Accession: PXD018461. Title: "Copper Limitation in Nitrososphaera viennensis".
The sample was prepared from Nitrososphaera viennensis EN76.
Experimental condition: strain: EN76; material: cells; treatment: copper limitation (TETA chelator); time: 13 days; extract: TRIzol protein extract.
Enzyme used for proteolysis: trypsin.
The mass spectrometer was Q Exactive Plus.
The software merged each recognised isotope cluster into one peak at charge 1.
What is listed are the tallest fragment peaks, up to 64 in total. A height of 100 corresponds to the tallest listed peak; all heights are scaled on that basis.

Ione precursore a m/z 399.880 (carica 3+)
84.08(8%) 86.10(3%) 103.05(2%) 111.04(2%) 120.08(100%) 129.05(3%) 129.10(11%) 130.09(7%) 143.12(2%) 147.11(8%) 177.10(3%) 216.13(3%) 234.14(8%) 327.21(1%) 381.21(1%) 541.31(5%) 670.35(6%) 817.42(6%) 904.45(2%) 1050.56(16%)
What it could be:
- FGIRVDEFSK (90%)
Mods: none
Calculated monoisotopic mass: 1196.6190 Da
Intensity explained: 89%
Source protein: DNA polymerase sliding clamp (pcn, A0A060HU81)
Taxon: Nitrososphaera viennensis
Annotated peaks:
84.08(8%)[immonium K-17] 86.10(3%)[immonium L/I] 103.05(2%)[?] 111.04(2%)[?] 120.08(100%)[immonium F] 129.05(3%)[?] 129.10(11%)[y1-18] 130.09(7%)[y1-17] 143.12(2%)[?] 147.11(8%)[y1] 177.10(3%)[a2] 216.13(3%)[y2-18] 234.14(8%)[y2] 327.21(1%)[int. GIR] 381.21(1%)[y3] 541.31(5%)[?] 670.35(6%)[?] 817.42(6%)[b7] 904.45(2%)[?] 1050.56(16%)[y9]